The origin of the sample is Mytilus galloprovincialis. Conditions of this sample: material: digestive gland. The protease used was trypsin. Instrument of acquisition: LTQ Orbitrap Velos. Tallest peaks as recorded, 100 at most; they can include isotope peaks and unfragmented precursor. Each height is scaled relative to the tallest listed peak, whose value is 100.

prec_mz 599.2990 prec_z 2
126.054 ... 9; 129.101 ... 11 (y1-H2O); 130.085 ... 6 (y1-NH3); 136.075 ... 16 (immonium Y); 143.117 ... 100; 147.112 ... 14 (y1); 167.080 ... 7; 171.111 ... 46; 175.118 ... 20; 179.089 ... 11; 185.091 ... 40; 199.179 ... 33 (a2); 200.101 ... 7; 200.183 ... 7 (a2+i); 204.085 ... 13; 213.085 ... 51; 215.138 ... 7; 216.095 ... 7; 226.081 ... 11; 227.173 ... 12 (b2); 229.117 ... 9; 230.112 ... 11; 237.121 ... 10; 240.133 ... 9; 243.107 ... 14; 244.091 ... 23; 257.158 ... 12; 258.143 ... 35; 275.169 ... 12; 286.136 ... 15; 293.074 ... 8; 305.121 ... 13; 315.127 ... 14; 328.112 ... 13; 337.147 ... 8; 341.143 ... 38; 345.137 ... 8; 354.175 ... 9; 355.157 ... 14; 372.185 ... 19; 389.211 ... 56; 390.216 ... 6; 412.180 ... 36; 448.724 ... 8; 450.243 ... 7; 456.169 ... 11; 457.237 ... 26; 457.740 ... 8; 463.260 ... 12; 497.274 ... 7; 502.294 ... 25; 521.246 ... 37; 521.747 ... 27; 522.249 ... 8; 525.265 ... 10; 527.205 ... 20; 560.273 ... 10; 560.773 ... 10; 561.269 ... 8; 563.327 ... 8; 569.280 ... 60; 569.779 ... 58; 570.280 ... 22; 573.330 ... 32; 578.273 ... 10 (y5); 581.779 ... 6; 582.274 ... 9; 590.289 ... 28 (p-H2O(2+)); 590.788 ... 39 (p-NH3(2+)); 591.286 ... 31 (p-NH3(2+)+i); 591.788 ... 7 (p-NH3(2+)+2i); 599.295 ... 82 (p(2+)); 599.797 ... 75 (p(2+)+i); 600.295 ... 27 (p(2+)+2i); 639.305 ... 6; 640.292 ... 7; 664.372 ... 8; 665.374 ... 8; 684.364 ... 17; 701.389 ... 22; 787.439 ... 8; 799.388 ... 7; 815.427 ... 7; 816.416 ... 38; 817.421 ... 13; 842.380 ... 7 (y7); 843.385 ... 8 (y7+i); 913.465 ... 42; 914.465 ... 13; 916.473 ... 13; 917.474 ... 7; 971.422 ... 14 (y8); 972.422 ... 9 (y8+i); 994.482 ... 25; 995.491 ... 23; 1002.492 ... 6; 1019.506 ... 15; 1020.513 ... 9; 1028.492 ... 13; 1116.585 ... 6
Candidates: {"ILETYTDNTK": "90%"}
PTMs: none | Molecular formula: C52H84N12O20 | Calculated monoisotopic mass: 1196.5925 Da | Matched intensity: 23% | Bonds covered: 4 of 9 | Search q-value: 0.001 | Protein: Poly [ADP-ribose] polymerase (MGAL_10B072802, A0A8B6CNC1) | Species: Mytilus galloprovincialis | Observed mass: 1196.583 Da